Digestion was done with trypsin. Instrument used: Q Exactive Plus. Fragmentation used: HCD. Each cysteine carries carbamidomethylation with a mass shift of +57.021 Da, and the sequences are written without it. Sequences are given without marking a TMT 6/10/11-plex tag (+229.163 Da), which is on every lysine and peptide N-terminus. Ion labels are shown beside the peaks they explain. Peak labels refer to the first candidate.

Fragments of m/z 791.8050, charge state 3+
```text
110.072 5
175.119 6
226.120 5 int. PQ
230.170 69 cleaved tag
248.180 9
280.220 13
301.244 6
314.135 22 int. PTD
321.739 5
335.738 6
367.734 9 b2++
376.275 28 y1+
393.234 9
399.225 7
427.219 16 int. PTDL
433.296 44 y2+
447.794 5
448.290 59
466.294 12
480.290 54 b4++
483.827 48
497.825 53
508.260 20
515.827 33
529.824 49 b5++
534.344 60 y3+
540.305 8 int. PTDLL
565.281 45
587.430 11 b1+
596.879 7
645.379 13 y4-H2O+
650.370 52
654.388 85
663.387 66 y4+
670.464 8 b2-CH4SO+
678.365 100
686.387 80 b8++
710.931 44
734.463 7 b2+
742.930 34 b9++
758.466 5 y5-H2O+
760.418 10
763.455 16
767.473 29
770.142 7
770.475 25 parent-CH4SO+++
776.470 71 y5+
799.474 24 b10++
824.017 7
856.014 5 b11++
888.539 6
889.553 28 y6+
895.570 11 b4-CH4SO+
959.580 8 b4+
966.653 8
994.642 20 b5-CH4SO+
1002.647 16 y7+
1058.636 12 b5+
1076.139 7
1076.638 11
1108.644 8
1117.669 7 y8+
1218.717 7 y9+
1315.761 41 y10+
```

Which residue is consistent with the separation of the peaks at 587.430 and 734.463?
The interval measures 147.033 and matches methionine (M) with oxidation, residue mass 147.035.

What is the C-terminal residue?
The residue is lysine (K).

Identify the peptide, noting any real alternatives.
KM(ox)PQVPTDLLLETGK
Est. probability: 99%

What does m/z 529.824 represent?
Identity of m/z 529.824: b5++ - the first 5 residues (KMPQV), charge 2+.

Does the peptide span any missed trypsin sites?
1 found, after K1.